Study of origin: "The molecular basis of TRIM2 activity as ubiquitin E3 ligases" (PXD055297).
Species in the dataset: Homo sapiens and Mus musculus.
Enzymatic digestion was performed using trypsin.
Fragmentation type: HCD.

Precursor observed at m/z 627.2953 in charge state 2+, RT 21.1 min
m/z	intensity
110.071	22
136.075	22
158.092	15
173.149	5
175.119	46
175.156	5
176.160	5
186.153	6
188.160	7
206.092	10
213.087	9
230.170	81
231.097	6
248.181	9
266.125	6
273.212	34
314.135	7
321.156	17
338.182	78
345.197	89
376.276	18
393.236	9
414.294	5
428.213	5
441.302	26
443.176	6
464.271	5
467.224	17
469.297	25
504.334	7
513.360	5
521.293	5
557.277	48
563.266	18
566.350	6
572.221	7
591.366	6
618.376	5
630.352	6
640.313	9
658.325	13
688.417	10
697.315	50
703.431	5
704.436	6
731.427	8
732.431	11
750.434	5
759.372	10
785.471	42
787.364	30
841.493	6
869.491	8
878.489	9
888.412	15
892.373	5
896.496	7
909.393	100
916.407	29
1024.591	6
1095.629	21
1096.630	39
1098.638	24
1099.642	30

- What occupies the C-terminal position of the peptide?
  Arginine (R)

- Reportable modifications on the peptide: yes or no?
  Yes, the peptide bears a TMT 6/10/11-plex tag on the N-terminus.

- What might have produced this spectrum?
  1. (tmt)-DPDTEEYR: 0.99

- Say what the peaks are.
  136.075 [imm. Y], 158.092 [y1-NH3], 175.119 [y1], 213.087 [internal-PD], 230.170 [intact tag], 231.097 [internal-TE], 314.135 [internal-PDT], 321.156 [y2-NH3], 338.182 [y2], 345.197 [b1], 443.176 [internal-PDTE], 467.224 [y3], 557.277 [b3], 572.221 [internal-PDTEE], 640.313 [b4-H2O], 658.325 [b4], 697.315 [y5], 759.372 [a5], 787.364 [b5], 888.412 [a6], 892.373 [y7-NH3], 909.393 [y7], 916.407 [b6]